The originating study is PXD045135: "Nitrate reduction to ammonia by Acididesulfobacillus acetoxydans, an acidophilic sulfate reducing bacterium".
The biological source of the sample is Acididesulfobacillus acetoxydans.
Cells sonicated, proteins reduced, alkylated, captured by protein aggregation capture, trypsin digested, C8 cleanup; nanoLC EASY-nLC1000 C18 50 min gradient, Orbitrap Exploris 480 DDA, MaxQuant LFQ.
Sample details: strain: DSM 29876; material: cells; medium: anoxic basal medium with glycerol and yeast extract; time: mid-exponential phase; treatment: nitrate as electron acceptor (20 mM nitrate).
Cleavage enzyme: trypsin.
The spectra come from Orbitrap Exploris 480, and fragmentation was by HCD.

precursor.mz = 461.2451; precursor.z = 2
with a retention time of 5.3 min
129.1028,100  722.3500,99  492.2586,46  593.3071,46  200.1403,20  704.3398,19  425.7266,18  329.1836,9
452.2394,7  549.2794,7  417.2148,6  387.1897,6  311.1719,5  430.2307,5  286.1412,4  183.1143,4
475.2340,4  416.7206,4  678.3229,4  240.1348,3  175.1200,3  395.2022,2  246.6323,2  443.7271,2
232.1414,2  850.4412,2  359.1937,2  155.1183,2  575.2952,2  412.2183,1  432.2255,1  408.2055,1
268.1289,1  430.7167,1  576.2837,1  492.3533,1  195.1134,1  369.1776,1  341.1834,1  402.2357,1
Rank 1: AKETPYGR (99%)
Calculated mass: 920.4716 Da | Precursor mass error: +4.4 ppm | Measured neutral mass: 920.476 Da
Labelled peaks: 175.12 y(1) | 183.11 b(2)-NH3 | 200.14 b(2) | 232.14 y(2) | 246.63 y(4)²⁺ | 311.17 b(3)-H2O | 329.18 b(3) | 341.18 int. KET-H2O | 359.19 int. KET | 395.20 y(3) | 402.24 a(4) | 412.22 b(4)-H2O | 416.72 y(7)-H2O²⁺ | 417.21 y(7)-NH3²⁺ | 425.73 y(7)²⁺ | 430.23 b(4) | 452.24 prec-H2O²⁺ | 475.23 y(4)-NH3 | 492.26 y(4) | 575.30 y(5)-H2O | 576.28 y(5)-NH3 | 593.31 y(5) | 704.34 y(6)-H2O | 722.35 y(6) | 850.44 y(7)